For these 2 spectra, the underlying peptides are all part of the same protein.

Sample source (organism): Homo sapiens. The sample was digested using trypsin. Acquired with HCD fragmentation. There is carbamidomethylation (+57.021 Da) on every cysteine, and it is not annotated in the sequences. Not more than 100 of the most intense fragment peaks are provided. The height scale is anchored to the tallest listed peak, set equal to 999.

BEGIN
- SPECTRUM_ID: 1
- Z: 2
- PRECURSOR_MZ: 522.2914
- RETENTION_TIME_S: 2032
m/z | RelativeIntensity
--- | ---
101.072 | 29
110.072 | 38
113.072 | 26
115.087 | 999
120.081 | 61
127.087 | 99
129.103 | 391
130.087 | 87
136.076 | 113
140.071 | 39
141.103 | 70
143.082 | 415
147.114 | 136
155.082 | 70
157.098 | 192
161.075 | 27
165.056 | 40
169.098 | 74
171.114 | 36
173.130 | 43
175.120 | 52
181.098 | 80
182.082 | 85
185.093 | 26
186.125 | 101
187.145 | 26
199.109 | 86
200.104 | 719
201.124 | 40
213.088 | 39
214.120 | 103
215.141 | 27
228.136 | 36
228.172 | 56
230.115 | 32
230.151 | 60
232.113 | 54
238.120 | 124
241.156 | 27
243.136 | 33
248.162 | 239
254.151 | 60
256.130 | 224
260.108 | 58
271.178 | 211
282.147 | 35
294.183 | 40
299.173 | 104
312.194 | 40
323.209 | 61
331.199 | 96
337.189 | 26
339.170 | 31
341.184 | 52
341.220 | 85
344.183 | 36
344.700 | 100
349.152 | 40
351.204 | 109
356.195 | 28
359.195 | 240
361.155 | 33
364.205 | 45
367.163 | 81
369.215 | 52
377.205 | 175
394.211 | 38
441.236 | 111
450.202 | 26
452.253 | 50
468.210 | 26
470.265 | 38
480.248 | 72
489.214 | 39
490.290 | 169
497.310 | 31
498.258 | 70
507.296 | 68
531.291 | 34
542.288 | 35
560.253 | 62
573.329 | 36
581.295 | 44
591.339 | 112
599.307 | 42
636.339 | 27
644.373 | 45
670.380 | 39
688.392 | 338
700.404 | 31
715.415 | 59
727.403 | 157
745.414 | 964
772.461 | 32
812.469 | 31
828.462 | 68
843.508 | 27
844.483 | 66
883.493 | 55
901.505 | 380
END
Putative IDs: {"(carb)-VGVGPTIETK": 0.99}
Assigned peaks:
147.114,y1
248.162,y2
377.205,y3
490.290,y4
591.339,y5
688.392,y6
344.700,y6^2
745.414,y7
844.483,y8
901.505,y9
143.082,b1
200.104,b2
299.173,b3
356.195,b4
129.103,y1-H2O
130.087,y1-NH3
230.151,y2-H2O
359.195,y3-H2O
573.329,y5-H2O
670.380,y6-H2O
727.403,y7-H2O
364.205,y7-H2O^2
883.493,y9-H2O
115.087,a1
271.178,a3
127.087,GP-CO internal
155.082,GP internal
157.098,GV internal
171.114,PT-CO internal
181.098,PT-H2O internal
187.145,TI-CO internal
199.109,PT internal
214.120,GVG internal
215.141,TI internal
238.120,GPT-H2O internal
243.136,IE internal
254.151,VGP internal
256.130,GPT internal
294.183,PTI-H2O internal
312.194,PTI internal
344.183,TIE internal
369.215,GPTI internal
441.236,PTIE internal
542.288,PTIET internal

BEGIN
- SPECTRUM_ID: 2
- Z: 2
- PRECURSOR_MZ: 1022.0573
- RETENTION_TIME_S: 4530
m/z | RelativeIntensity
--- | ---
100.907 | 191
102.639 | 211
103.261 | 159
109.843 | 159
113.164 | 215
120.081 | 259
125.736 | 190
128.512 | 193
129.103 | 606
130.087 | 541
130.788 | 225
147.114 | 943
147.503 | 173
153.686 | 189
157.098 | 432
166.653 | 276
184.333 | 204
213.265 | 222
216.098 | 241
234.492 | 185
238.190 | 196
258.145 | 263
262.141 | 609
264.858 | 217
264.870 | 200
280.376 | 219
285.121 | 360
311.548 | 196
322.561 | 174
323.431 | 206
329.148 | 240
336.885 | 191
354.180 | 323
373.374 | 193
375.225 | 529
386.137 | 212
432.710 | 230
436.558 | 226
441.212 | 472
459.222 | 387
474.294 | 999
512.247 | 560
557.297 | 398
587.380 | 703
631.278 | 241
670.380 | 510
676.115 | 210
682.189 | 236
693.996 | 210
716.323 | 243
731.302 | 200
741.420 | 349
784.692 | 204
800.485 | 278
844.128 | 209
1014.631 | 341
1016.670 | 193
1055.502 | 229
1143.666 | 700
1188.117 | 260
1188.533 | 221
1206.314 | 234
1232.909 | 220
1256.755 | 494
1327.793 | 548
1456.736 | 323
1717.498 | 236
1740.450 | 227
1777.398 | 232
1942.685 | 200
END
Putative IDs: {"(carb)-LTNSAGEAIETLNVIVLDK": 0.99}
Assigned peaks:
147.114,y1
262.141,y2
375.225,y3
474.294,y4
587.380,y5
800.485,y7
1014.631,y9
1143.666,y10
1256.755,y11
1327.793,y12
157.098,b1
258.145,b2
459.222,b4
716.323,b7
1456.736,b14
130.087,y1-NH3
354.180,b3-H2O
441.212,b4-H2O
512.247,b5-H2O
129.103,a1
216.098,TN internal
329.148,AGEA internal

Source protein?
Titin (TTN, Q8WZ42).